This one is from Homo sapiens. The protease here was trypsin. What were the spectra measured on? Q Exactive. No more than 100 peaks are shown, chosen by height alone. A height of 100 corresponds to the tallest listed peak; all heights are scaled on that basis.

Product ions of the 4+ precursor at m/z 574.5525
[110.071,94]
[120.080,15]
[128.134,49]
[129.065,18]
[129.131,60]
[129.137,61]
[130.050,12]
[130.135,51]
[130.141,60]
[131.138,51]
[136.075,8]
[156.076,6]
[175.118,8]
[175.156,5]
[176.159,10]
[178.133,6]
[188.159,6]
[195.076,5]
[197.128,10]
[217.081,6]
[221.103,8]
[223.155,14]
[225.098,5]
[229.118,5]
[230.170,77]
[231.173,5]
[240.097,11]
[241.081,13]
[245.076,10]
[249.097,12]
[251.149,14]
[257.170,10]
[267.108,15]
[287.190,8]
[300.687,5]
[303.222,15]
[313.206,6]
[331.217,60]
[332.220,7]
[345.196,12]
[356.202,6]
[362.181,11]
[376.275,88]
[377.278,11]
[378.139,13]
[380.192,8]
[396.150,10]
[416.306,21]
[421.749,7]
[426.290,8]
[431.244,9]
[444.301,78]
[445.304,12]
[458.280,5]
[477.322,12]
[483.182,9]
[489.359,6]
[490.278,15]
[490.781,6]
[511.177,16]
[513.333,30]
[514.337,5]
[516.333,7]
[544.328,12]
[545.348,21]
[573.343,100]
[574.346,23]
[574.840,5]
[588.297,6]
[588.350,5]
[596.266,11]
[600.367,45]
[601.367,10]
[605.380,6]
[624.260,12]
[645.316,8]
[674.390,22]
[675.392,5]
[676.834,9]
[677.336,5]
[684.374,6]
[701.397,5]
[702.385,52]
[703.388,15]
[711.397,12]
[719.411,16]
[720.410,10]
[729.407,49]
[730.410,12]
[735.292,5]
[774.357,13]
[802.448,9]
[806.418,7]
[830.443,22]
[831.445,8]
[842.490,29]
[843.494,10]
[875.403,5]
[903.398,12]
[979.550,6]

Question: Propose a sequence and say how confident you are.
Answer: {"(+229.16)-TIEEQLDEEHLESHK(+229.16)": 0.99}

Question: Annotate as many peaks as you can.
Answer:
immonium H	110.071
y1	376.275
b2	444.301
intact tag	230.170
reporter	129.137
reporter	130.141
b1	331.217
reporter	129.131
b4	702.385
reporter	130.135
reporter	131.138
reporter	128.134
y4	729.407
y3	600.367
y2	513.333
y5	842.490
a4	674.390
b5	830.443
a2	416.306
a3	545.348
internal DEEH	511.177
internal EH	267.108
b4 13C	703.388
y6 2+	490.278
a1	303.222
internal HL	251.149
internal HL-CO	223.155
internal EEH-H2O	378.139
y4-H2O	711.397
y4 13C	730.410
b2 13C	445.304
internal EH-H2O	249.097
y1 13C	377.278
internal EHL-H2O	362.181
y5 13C	843.494
y2 2+	257.170
internal DE	245.076
y3 13C	601.367
internal EEH	396.150
a5	802.448
y9 2+	676.834
b2-H2O	426.290
internal EHL	380.192
b5 13C	831.445
b1 13C	332.220
y5 2+	421.749
internal ES	217.081
y4-H2O 2+	356.202
y6 2+ 13C	490.781
y6	979.550
b4-H2O	684.374
y3 2+	300.687
a4 13C	675.392
intact tag 13C	231.173
y2 13C	514.337
y9 2+ 13C	677.336
internal SH	225.098
internal LD	229.118

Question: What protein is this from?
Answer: PALM2-AKAP2 fusion protein (PALM2AKAP2, Q9Y2D5), residues 480 to 494.

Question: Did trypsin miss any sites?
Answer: No, none.

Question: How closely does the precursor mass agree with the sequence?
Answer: Using the theoretical m/z of 574.5522, one obtains an error of +0.6 ppm.

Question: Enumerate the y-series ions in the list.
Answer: y1, y2, y3, y4, y5, y6 and y9.